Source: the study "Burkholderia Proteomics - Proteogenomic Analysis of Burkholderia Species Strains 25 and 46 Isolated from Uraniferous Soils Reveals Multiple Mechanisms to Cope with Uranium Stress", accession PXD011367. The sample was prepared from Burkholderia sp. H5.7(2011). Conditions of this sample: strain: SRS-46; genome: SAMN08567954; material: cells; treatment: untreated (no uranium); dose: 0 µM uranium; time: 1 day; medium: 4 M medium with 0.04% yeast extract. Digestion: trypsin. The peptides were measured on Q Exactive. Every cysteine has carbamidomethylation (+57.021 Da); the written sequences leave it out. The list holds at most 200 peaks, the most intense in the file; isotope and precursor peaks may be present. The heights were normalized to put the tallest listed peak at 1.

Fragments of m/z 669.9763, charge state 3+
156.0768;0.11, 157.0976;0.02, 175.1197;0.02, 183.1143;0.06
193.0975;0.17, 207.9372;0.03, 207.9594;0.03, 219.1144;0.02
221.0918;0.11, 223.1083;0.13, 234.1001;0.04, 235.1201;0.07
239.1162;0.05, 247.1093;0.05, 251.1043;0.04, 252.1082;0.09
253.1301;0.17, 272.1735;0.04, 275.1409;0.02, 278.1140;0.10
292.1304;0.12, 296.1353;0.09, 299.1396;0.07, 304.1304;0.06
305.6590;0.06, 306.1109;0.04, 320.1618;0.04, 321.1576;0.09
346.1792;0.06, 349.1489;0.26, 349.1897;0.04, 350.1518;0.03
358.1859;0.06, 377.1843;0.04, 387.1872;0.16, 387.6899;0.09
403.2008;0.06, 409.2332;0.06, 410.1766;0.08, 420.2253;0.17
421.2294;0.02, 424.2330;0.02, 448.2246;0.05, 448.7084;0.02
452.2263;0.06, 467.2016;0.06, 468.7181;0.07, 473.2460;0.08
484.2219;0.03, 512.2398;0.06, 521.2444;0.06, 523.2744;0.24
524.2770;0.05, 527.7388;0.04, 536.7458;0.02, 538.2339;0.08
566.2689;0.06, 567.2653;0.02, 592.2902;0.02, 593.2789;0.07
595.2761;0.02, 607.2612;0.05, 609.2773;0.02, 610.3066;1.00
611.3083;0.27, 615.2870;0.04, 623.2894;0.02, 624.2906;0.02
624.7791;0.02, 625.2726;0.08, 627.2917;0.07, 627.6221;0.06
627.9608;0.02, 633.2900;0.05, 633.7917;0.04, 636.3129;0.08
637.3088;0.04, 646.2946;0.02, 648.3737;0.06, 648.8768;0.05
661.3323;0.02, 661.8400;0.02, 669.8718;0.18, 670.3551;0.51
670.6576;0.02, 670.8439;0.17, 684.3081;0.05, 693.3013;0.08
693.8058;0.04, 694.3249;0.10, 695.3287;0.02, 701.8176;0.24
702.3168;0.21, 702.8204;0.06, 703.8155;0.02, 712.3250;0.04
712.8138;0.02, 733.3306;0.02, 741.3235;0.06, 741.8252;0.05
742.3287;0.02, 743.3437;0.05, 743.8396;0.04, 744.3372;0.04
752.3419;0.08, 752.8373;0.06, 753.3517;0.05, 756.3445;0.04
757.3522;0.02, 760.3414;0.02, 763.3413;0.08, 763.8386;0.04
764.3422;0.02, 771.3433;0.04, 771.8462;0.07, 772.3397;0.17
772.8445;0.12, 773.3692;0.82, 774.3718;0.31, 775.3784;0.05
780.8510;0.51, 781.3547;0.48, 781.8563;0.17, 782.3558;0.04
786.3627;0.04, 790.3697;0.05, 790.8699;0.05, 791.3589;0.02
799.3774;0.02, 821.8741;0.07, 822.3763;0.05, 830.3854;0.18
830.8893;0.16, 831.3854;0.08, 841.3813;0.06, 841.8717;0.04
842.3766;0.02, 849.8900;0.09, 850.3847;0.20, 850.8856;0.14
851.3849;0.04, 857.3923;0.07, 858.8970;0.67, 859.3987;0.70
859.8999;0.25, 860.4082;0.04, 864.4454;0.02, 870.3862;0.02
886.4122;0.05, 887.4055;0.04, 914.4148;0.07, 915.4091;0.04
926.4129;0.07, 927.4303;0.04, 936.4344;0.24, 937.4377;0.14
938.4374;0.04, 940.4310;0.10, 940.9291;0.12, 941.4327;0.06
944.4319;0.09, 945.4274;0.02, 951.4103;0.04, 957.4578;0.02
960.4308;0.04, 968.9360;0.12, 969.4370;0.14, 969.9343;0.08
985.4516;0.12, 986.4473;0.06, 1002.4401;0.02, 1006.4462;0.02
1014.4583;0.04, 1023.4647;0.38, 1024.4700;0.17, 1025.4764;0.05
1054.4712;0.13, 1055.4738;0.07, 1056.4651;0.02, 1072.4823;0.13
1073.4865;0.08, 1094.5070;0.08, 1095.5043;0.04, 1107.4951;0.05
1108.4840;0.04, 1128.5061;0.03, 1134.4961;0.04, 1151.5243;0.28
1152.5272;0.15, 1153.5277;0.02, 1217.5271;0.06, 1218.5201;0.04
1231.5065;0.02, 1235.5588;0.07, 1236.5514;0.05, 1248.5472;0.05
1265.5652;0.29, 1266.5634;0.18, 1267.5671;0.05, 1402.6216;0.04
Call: AGYGVGTHNGASYYSNRPH
Chance of being right: 0.99
Modifications: none
Formula: C87H122N28O28
Theoretical neutral mass: 2006.8983 Da
Precursor mass error: +4.3 ppm
Share of listed intensity explained: 79%
Bond coverage: 18 of 18
Source protein: Uncharacterized protein (C5615_17885, A0A2S8IQJ2)
Protein positions: 581-599
Measured neutral mass: 2006.907 Da
Residues whose order the peaks leave open: none
Peak assignments:
m/z 610.3066: y5
m/z 773.3692: y6
m/z 859.3987: y16^2 iso1
m/z 858.8970: y16^2
m/z 780.8510: y14^2
m/z 781.3547: y14^2 iso1
m/z 1023.4647: y8
m/z 774.3718: y6 iso1
m/z 1265.5652: y11
m/z 1151.5243: y10
m/z 611.3083: y5 iso1
m/z 349.1489: b4
m/z 859.8999: y16^2 iso2
m/z 523.2744: y4
m/z 701.8176: y12^2
m/z 936.4344: y7
m/z 702.3168: y12^2 iso1
m/z 850.3847: y16-17^2
m/z 1266.5634: y11 iso1
m/z 830.3854: y15^2
m/z 1024.4700: y8 iso1
m/z 420.2253: a5
m/z 781.8563: y14^2 iso2
m/z 193.0975: internal-GY-28
m/z 253.1301: y2
m/z 772.3397: y14-17^2
m/z 387.1872: y6^2
m/z 830.8893: y15^2 iso1
m/z 1152.5272: y10 iso1
m/z 969.4370: y18^2 iso1
m/z 850.8856: y16-17^2 iso1
m/z 937.4377: y7 iso1
m/z 223.1083: internal-SY-28
m/z 1054.4712: b12-18
m/z 1072.4823: b12
m/z 985.4516: b11
m/z 772.8445: y14-17^2 iso1
m/z 968.9360: y18^2
m/z 292.1304: b3
m/z 940.9291: y17^2 iso1
m/z 156.0768: y1
m/z 221.0918: internal-GY
m/z 278.1140: internal-GYG
m/z 940.4310: y17^2
m/z 849.8900: y16-18^2
m/z 321.1576: a4
m/z 296.1353: internal-GTH
m/z 387.6899: y6^2 iso1
m/z 252.1082: internal-HN
m/z 752.3419: y13^2
m/z 831.3854: y15^2 iso2
m/z 1094.5070: y9
m/z 410.1766: internal-GTHN
m/z 1073.4865: b12 iso1
m/z 693.3013: y12-17^2
m/z 969.9343: y18^2 iso2
m/z 1055.4738: b12-18 iso1
m/z 914.4148: b10
m/z 771.8462: y14-18^2
m/z 627.2917: y17^3
m/z 468.7181: y7^2
m/z 235.1201: y2-18
m/z 857.3923: b9
m/z 821.8741: y15-17^2
m/z 1235.5588: b13
m/z 593.2789: y5-17
m/z 752.8373: y13^2 iso1
m/z 1217.5271: b13-18
m/z 358.1859: internal-SNR
m/z 702.8204: y12^2 iso2
m/z 941.4327: y17^2 iso2
m/z 521.2444: internal-YSNR
m/z 512.2398: y8^2
m/z 305.6590: y5^2
m/z 986.4473: b11 iso1
m/z 409.2332: y3
m/z 627.6221: y17^3 iso1
m/z 743.3437: b8
m/z 524.2770: y4 iso1
m/z 822.3763: y15-17^2 iso1
m/z 775.3784: y6 iso2
m/z 633.2900: y11^2
m/z 1236.5514: b13 iso1
m/z 1025.4764: y8 iso2
m/z 448.2246: b5
m/z 1267.5671: y11 iso2
m/z 886.4122: a10
m/z 239.1162: internal-TH
m/z 1248.5472: y11-17
m/z 938.4374: y7 iso2
m/z 960.4308: y18-17^2
m/z 633.7917: y11^2 iso1
m/z 1218.5201: b13-18 iso1
m/z 851.3849: y16-17^2 iso2
m/z 860.4082: y16^2 iso3
m/z 782.3558: y14^2 iso3
m/z 693.8058: y12-17^2 iso1
m/z 756.3445: y6-17
m/z 251.1043: internal-SY
m/z 377.1843: internal-GYGV
m/z 1095.5043: y9 iso1
m/z 527.7388: b12-18^2
m/z 1402.6216: y12
m/z 1134.4961: y10-17
m/z 320.1618: internal-YGV
m/z 484.2219: b11-18^2
m/z 350.1518: b4 iso1
m/z 421.2294: a5 iso1
m/z 957.4578: a11
m/z 1006.4462: y8-17
m/z 624.7791: y11-17^2
m/z 592.2902: y5-18
m/z 567.2653: y10-18^2
m/z 757.3522: y6-17 iso1
m/z 157.0976: internal-GV
m/z 1153.5277: y10 iso2
m/z 646.2946: y18^3
m/z 624.2906: y11-18^2
m/z 609.2773: b13-18^2
m/z 627.9608: y17^3 iso2
m/z 448.7084: b10-18^2
m/z 536.7458: b12^2